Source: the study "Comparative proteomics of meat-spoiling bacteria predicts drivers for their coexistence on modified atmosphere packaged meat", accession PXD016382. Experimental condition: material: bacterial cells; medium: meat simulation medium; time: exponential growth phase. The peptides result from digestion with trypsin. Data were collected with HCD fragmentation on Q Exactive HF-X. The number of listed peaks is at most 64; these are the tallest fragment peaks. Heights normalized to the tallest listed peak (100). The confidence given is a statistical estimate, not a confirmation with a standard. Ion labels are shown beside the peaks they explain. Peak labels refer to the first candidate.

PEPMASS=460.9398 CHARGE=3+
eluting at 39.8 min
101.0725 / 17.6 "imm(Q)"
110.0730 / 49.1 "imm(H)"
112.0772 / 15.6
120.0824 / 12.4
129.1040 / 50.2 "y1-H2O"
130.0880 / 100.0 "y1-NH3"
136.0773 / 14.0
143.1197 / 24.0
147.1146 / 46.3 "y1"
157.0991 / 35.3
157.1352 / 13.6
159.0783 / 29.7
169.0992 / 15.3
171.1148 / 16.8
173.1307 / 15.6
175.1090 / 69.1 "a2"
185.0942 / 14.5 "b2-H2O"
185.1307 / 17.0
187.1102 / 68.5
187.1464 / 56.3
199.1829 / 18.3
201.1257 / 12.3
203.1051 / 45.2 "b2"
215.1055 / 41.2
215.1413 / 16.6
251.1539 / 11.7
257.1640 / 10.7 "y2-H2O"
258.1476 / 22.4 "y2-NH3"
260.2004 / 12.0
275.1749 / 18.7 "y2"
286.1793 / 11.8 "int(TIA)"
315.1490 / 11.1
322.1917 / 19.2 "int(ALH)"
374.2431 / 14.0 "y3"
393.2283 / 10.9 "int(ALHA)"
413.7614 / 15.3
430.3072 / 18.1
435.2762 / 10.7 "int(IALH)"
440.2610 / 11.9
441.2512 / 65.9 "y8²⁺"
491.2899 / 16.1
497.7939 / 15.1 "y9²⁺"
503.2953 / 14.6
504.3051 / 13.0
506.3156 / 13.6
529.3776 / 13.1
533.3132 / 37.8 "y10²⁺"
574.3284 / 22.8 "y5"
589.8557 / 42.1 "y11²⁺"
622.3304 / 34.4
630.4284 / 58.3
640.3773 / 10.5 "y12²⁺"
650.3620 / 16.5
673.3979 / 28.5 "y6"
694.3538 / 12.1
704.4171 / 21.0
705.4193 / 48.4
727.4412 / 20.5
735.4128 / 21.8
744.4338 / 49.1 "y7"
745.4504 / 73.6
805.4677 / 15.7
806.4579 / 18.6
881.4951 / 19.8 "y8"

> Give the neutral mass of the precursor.
Mass (neutral) 1379.798 Da, computed as (m/z − 1.00728) × 3.

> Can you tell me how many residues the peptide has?
It contains 13 residues.

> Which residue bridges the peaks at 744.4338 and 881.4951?
Gap 137.0613: histidine (H), residue mass 137.0589.

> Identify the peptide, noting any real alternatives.
TTIALHAVAEVQK
Estimated confidence: confident, 99%

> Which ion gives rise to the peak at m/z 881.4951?
m/z: 881.4951 | Ion: y8 | Description: the last 8 residues (HAVAEVQK), charge 1+

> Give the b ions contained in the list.
b2.

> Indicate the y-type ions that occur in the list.
y1, y2, y3, y5, y6, y7, y8, y9, y10, y11 and y12.

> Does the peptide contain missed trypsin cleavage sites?
Zero.